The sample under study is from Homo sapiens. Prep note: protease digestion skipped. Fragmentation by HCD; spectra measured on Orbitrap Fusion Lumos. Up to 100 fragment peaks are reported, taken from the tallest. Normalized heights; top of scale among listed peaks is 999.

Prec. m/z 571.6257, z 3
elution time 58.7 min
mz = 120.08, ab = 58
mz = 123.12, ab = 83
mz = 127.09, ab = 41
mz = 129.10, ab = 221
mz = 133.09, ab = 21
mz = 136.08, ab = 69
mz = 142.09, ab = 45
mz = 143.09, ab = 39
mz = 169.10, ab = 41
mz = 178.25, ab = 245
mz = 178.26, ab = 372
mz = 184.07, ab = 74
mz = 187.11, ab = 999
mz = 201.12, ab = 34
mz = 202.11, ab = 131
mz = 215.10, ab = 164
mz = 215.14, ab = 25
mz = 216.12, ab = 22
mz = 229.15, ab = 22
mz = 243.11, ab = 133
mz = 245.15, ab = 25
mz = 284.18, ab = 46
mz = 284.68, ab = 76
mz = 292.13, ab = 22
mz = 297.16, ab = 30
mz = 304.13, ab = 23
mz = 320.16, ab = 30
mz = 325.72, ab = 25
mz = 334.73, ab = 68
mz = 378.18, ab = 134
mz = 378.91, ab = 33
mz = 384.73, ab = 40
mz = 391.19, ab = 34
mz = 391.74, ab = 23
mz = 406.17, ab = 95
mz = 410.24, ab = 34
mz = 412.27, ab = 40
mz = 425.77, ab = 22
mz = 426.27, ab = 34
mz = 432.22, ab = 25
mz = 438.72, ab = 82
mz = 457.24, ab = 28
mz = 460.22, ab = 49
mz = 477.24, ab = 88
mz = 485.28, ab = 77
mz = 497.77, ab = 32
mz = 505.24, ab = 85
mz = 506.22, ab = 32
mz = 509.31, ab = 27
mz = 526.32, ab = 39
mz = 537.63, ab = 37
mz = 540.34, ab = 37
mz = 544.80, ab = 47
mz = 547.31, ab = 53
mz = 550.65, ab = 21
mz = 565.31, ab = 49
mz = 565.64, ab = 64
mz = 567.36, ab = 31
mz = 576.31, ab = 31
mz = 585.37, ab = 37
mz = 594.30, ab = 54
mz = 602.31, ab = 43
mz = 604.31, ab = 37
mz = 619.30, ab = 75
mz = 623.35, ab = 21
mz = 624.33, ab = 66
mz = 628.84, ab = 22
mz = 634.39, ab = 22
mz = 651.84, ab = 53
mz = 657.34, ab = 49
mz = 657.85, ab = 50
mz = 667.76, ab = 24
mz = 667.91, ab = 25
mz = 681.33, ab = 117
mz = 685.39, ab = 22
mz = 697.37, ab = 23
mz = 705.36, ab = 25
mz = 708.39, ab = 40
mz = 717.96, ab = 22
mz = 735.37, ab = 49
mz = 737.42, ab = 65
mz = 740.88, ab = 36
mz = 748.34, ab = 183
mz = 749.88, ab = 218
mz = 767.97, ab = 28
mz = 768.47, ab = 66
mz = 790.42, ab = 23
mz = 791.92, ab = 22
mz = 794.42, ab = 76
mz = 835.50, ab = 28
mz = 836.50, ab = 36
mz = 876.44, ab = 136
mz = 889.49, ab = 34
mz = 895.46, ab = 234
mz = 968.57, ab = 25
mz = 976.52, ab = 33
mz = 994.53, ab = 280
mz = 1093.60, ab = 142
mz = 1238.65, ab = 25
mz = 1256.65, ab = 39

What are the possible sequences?
DVGGAGYVVTISHTIHS (prob. 0.99)

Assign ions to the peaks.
{"imm(Y)": 136.08, "a(2)": 187.11, "b(2)": 215.10, "y(2)": 243.11, "internal AGY": 292.13, "internal GYV": 320.16, "internal AGYV": 391.19, "y(4)": 457.24, "y(9)++": 497.77, "y(10)++": 547.31, "y(5)": 594.30, "y(11)++": 628.84, "y(12)++": 657.34, "y(12)++ M+1": 657.85, "y(6)": 681.33, "y(15)-H2O++": 740.88, "y(15)++": 749.88, "y(16)-H2O++": 790.42, "y(7)": 794.42, "y(8)": 895.46, "y(9)-H2O": 976.52, "y(9)": 994.53, "y(10)": 1093.60, "y(11)-H2O": 1238.65, "y(11)": 1256.65}

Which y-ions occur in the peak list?
y2, y4, y5, y6, y7, y8, y9, y10, y11, y12 and y15.